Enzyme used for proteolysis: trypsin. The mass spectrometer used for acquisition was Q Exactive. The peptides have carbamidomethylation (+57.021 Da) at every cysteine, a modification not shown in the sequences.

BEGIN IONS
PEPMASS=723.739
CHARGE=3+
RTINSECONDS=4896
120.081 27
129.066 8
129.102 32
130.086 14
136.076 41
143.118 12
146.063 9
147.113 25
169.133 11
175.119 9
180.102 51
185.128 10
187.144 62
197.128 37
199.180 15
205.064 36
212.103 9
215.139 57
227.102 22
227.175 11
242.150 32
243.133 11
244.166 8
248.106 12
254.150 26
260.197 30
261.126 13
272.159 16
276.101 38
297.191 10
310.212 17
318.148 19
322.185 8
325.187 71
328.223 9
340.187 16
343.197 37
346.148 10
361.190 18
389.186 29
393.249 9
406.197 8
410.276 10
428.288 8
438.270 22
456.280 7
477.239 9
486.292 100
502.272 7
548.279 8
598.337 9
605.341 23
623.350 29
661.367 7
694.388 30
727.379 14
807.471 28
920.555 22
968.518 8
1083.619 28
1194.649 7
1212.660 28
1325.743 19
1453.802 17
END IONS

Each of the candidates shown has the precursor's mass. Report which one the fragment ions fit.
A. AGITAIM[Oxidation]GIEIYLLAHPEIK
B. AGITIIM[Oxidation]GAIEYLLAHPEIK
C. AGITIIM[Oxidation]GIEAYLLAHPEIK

The answer is B. Match counts for b and y ions: 12 for A, 15 for B and 13 for C.

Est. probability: 99%
Explained peaks: [(486.29, "y4"), (325.19, "b4-18"), (187.14, "int. IT-28"), (215.14, "int. IT"), (136.08, "Y immonium"), (276.10, "int. M[Oxidation]GA"), (343.20, "b4"), (197.13, "int. IT-18"), (205.06, "int. M[Oxidation]G"), (242.15, "b3"), (129.10, "y1-18"), (694.39, "y6"), (260.20, "y2"), (623.35, "y5"), (389.19, "int. IM[Oxidation]GA"), (807.47, "y7"), (1212.66, "y10"), (1083.62, "y9"), (254.15, "int. GIT-18"), (147.11, "y1"), (605.34, "y5-18"), (438.27, "b5-18"), (920.56, "y8"), (227.10, "int. PE"), (1325.74, "y11"), (318.15, "int. IM[Oxidation]G"), (310.21, "int. ITI-18"), (1453.80, "y13"), (272.16, "int. GIT"), (340.19, "int. PEI"), (199.18, "int. II-28"), (130.09, "y1-17"), (261.13, "int. IM[Oxidation]"), (227.18, "int. II"), (243.13, "int. IE"), (185.13, "int. AI"), (328.22, "int. ITI"), (428.29, "a5"), (322.19, "int. LAH"), (406.20, "int. IEY"), (129.07, "b2"), (1194.65, "y10-18"), (456.28, "b5")]